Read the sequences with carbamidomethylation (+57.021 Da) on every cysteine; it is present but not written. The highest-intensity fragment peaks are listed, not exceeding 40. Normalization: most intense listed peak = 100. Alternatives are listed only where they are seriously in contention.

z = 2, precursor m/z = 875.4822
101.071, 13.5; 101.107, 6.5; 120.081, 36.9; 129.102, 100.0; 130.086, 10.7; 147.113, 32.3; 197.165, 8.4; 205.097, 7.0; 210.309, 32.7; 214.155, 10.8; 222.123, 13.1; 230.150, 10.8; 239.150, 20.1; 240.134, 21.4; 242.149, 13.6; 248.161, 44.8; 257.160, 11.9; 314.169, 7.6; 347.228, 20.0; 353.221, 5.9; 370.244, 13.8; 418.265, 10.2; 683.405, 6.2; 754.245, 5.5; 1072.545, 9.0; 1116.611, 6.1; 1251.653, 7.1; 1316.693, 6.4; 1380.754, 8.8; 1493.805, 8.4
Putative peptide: KQIEALNM(ox)GAFLAVTK 0.99
PTMs: oxidation on M8
Elemental formula: C78H132N20O23S
Calculated monoisotopic mass: 1748.9495 Da
Share of listed intensity explained: 81%
Source protein: Probable cytosol aminopeptidase (pepA, Q0K7F5)
Location: 241-256
Species: Cupriavidus necator
Order taken from the database: K1-Q2, E4-L6, N7-A10, F11-L12
Ions assigned:
Q immonium: 101.071
a1: 101.107
F immonium: 120.081
y1-H2O: 129.102
y1-NH3: 130.086
y1: 147.113
internal QI-CO: 214.155
y2-H2O: 230.150
b2-H2O: 239.150
b2-NH3: 240.134
internal QI: 242.149
y2: 248.161
b2: 257.160
internal IEA: 314.169
y3: 347.228
b3-NH3: 353.221
b3: 370.244
y4: 418.265
b6: 683.405
b10: 1072.545
y14: 1493.805

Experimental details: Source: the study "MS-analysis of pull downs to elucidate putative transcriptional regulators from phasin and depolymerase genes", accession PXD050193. The origin of the sample is Cupriavidus necator H16. Conditions of this sample: strain: Re2058/pCB113 (derived from H16); material: promoter pull-down eluate from crude protein extract; medium: mineral salts medium with canola oil and urea; treatment: promoter DNA pull-down. Proteins were subjected to digestion with trypsin. Source instrument: Q Exactive HF. Processing: isotope clusters collapsed and converted to charge 1; other peaks left as measured.